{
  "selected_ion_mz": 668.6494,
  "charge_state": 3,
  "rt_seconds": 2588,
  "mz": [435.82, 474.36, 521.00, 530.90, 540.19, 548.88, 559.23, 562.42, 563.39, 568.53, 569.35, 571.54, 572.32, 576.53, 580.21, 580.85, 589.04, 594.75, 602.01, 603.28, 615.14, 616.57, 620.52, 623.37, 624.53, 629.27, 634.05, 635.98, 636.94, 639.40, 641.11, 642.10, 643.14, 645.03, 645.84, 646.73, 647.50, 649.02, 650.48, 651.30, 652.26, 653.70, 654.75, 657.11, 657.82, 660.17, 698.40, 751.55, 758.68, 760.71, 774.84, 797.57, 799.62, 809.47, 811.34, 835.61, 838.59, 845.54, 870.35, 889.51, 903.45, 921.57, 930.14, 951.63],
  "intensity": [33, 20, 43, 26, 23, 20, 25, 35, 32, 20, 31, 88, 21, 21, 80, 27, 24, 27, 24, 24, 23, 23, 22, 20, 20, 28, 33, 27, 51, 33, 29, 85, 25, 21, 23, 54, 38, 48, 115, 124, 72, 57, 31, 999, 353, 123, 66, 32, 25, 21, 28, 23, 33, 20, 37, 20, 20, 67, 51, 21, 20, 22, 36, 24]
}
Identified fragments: 569.35 (y4); 698.40 (y5 +E); 571.54 (b11-H2O++); 580.21 (b11++ or b5-H2O)
Plausible peptides: {"QPKPFFAAGNTFEM(ox)TC(pam)K": 0.35, "something else": 0.65}
Measured neutral mass: 2002.926 Da

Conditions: The sample analysed here came from Canis lupus familiaris. Digestion of the proteins employed trypsin. MS2 spectra: CID, acquired on LTQ Orbitrap Elite. Fragments were measured at unit resolution, so match them within 0.5 m/z.